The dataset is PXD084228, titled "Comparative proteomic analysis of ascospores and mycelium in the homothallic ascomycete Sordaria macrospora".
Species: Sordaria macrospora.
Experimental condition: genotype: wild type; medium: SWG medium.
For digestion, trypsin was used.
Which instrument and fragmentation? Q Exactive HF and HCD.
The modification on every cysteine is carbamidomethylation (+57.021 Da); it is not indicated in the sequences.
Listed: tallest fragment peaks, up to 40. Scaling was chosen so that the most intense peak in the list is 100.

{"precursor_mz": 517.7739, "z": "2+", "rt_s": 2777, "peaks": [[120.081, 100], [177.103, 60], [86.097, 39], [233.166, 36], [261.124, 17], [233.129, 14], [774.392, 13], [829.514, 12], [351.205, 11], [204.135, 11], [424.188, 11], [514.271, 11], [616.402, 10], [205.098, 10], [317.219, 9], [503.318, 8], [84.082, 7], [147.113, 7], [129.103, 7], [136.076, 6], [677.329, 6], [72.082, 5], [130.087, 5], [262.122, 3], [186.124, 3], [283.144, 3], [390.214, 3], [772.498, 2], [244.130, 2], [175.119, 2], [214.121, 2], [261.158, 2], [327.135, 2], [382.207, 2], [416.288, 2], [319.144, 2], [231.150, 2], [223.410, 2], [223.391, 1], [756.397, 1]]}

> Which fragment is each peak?
y1 +K (147.113) | y2 +G (204.135) | y3 +F (351.205) | y4 +Y (514.271) | y5 +Y (677.329) | y6 +P (774.392) | b2 +FI (261.158) | y1-H2O (129.103) | y1-NH3 (130.087) | y2-H2O (186.124) | a2 (233.166) | int. PY-CO (233.129) | int. PY (261.124) | int. YY (327.135) | int. PYY (424.188) | imm K-NH3 (84.082) | imm L/I (86.097) | imm F (120.081) | imm Y (136.076)

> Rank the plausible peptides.
FIPYYFGK
Estimated confidence: confident
Lower-ranked matches: -
Looks chimeric with: GFGGVLSVGIK (2+), giving b2 (205.098) | b3 (262.122) | y3 (317.219) | y4 (416.288) | y5 (503.318) | y6 (616.402) | y8 (772.498) | y9 (829.514)